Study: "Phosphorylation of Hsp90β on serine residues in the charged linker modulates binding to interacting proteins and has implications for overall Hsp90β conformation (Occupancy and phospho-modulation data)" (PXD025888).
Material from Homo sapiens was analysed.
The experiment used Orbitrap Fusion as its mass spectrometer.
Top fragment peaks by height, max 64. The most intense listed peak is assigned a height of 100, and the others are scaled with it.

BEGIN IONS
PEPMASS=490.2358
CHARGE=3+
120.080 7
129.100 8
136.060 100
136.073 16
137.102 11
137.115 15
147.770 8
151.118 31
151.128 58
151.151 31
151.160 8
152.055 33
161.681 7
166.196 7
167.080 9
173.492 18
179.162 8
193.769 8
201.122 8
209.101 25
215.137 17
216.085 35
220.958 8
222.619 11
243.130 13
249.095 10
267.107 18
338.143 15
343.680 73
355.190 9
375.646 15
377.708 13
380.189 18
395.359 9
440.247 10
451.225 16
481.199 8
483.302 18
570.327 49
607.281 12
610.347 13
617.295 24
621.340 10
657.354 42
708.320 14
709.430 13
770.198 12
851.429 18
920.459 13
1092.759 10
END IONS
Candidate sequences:
1) IEHAPS(ph)PSSGGTLK(+8) - near certain, 99%
Mods: phosphorylation on S6 and a heavy SILAC label on K14
Calculated mass: 1467.6850 Da
Precursor mass error: +0.4 ppm
Matched intensity: 25%
Protein's organism: Homo sapiens
Observed mass: 1467.686 Da
Order not shown by the fragments: I1-E2, P5-S6, G10-K14
Identified fragments:
137.12	y(1)-H2O
215.14	a(2)
243.13	b(2)
338.14	EHA internal
377.71	y(8) 2+
380.19	b(3)
451.23	b(4)
483.30	y(5)
570.33	y(6)
617.30	b(6)-H3PO4
657.35	y(7)